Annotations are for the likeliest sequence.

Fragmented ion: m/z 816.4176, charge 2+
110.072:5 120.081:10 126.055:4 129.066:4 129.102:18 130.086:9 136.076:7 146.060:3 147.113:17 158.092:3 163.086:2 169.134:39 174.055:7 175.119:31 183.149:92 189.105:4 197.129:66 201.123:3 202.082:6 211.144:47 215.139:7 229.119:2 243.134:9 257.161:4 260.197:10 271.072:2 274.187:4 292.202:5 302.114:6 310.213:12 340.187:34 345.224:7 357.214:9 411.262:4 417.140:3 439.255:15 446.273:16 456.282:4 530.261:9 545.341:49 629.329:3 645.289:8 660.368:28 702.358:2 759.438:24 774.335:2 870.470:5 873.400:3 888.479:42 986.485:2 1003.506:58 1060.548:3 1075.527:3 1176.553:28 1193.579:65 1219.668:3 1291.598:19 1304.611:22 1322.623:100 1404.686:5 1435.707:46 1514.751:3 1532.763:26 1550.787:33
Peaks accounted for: 158.092 is y1-NH3 | 169.134 is a2 | 175.119 is y1 | 183.149 is int PI-CO | 197.129 is b2 | 201.123 is int VT | 211.144 is int PI | 215.139 is int IE-CO | 229.119 is int EV | 243.134 is int IE | 257.161 is y2-NH3 | 274.187 is y2 | 292.202 is b3-H2O | 310.213 is b3 | 340.187 is int PIE | 345.224 is y3 | 411.262 is a4 | 439.255 is b4 | 446.273 is y4 | 530.261 is int PIEW[+3.9949] | 545.341 is y5 | 629.329 is b5 | 645.289 is int PIEW[+3.9949]D | 660.368 is y6 | 759.438 is y7 | 774.335 is int PIEW[+3.9949]DE | 870.470 is y8-H2O | 873.400 is b7 | 888.479 is y8 | 986.485 is y9-NH3 | 1003.506 is y9 | 1176.553 is y10-NH3 | 1193.579 is y10 | 1304.611 is y11-H2O | 1322.623 is y11 | 1435.707 is y12 | 1514.751 is y13-H2O | 1532.763 is y13
Assignment: VPIEW[+3.9949]DEVDVTAVR, 90%
Modifications: oxidation to kynurenine on W5; Calculated mass: 1630.8203 Da; Precursor error: +0.2 ppm; Matched intensity: 82%; Bonds covered: 13 of 13; Residues whose order the peaks leave open: none

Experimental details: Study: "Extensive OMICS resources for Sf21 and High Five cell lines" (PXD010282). Species in the dataset: Spodoptera frugiperda and Trichoplusia ni. The sample: strain: Sf21; material: cells; extract: tryptic peptides, high pH reversed-phase prefractionated; method: MaxQuant Andromeda peak list, HCD FTMS. Enzymatic digestion was performed using trypsin. Multiply charged fragments may be listed at their singly charged m/z, since the data were charge-deconvoluted.